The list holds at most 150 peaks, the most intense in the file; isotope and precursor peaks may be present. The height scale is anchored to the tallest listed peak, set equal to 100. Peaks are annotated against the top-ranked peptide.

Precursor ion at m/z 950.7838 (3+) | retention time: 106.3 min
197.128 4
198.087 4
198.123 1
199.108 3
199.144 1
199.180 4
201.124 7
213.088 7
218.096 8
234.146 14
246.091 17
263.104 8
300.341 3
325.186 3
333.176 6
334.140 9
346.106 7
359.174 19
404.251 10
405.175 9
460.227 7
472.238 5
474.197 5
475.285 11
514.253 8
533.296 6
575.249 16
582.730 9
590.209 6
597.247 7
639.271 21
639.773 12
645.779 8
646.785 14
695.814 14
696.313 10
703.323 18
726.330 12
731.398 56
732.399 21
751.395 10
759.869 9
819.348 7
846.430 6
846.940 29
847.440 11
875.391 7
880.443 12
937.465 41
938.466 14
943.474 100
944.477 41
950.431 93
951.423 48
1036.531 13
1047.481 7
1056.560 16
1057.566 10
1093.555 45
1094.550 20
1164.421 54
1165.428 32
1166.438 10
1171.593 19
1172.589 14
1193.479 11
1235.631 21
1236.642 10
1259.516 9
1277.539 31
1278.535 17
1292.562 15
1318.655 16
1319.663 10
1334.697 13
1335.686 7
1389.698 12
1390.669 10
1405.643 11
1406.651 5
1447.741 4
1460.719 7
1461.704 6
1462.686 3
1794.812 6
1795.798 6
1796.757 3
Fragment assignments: 333.176 = y3 | 533.296 = y5 | 731.398 = y7 | 846.430 = y8 | 943.474 = y9 | 472.238 = y9(2+) | 1056.560 = y10 | 1171.593 = y11 | 1318.655 = y12 | 1389.698 = y13 | 1460.719 = y14 | 346.106 = b3 | 474.197 = b4 | 575.249 = b5 | 582.730 = b10(2+) | 1277.539 = b11 | 639.271 = b11(2+) | 695.814 = b12(2+) | 1794.812 = b16 | 201.124 = y2-17 | 1259.516 = b11-18 | 199.108 = internal-TP | 213.088 = internal-PD | 263.104 = internal-DF | 334.140 = internal-AFD | 405.175 = internal-AAFD | 514.253 = internal-PTSLD | 590.209 = internal-PDFDD | 639.773 = b11(2+) iso1 | 696.313 = b12(2+) iso1 | 732.399 = y7 iso1 | 944.477 = y9 iso1 | 1057.566 = y10 iso1 | 1172.589 = y11 iso1 | 1278.535 = b11 iso1 | 1319.663 = y12 iso1
Proposed sequence: (ac)-GDMKTPDFDDLLAAFDIPDPTSLDAK (99%)
Modifications: acetylation on the N-terminus; Elemental formula: C126H192N28O45S; Error: -0.7 ppm; Explained intensity: 43%; Bonds covered: 15 of 25; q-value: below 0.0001; Observed mass: 2849.330 Da; Order taken from the database: G1-M3, P6-D10, P20-T21, S22-L23, D24-K26

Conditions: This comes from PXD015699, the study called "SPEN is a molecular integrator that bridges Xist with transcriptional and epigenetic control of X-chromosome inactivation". Organism(s): Mus musculus. Conditions of this sample: material: nuclear extract; extract: GFP-trap immunoprecipitate. Protease: trypsin. Recorded with HCD fragmentation (instrument: Q Exactive HF-X).